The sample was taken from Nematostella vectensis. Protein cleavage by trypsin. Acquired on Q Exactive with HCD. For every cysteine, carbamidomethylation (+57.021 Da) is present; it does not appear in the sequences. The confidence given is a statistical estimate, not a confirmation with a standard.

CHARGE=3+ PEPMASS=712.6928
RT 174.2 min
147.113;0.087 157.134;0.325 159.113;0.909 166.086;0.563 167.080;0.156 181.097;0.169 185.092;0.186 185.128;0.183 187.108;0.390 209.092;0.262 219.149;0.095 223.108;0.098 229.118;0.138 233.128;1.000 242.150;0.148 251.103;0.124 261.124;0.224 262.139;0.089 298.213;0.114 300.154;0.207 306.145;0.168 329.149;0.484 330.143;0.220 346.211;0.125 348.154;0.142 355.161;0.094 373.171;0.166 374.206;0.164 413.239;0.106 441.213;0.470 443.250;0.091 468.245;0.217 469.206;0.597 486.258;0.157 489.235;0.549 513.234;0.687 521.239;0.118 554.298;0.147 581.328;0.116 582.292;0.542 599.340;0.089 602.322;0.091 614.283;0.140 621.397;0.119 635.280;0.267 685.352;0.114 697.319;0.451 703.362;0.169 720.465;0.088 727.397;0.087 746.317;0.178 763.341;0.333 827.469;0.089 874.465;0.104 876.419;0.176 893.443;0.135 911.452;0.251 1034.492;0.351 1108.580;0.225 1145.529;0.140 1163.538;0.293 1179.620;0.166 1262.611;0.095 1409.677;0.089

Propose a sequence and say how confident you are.
- SVADLIQFVEGTLQNMQDK: 99%

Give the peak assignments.
y(1) 147.113
y(2) 262.139
y(4) 521.239
y(4)++ 261.124
y(5) 635.280
y(6) 763.341
y(7) 876.419
y(8)++ 489.235
y(9) 1034.492
y(10) 1163.538
y(11) 1262.611
y(12) 1409.677
b(2) 187.108
b(4) 373.171
b(5) 486.258
b(6) 599.340
b(7) 727.397
b(8) 874.465
y(6)-NH3 746.317
y(10)-H2O 1145.529
b(4)-H2O 355.161
b(5)-H2O 468.245
b(6)-H2O 581.328
a(2) 159.113
int ADL 300.154
int ADLI 413.239
Likely interfering peptide: AILLDAFTIAGSDEVTFILK/3 at m/z 713.06, with b(2) 185.128, b(3) 298.213, y(5) 621.397, y(6) 720.465, y(11) 1179.620